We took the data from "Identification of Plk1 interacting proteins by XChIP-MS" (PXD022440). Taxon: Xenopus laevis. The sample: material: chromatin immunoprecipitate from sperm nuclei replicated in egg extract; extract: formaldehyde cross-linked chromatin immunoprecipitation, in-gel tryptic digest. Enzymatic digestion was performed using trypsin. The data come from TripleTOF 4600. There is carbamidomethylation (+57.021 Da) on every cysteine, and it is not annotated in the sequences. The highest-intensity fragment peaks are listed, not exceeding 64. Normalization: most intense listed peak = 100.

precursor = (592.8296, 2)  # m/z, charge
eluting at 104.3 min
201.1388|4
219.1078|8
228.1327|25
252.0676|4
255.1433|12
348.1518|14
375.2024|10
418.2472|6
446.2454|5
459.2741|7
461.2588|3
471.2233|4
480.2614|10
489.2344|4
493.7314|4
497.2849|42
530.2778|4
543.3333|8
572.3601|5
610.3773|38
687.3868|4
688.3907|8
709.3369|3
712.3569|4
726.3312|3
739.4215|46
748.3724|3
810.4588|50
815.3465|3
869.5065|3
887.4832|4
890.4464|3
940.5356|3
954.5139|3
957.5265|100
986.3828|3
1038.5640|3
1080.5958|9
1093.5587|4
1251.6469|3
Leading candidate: NIFAEIPQPR
Confidence: almost certain
Theoretical neutral mass: 1183.6350 Da
Precursor mass error: +8.2 ppm
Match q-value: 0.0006
Taxon: Xenopus laevis
Order not fixed by the main ion series: N1-I2, P7-R10
Explained peaks: 228.1327 -> b2; 255.1433 -> y2-17; 375.2024 -> b3; 418.2472 -> a4; 446.2454 -> b4; 480.2614 -> y4-17; 497.2849 -> y4; 610.3773 -> y5; 739.4215 -> y6; 810.4588 -> y7; 957.5265 -> y8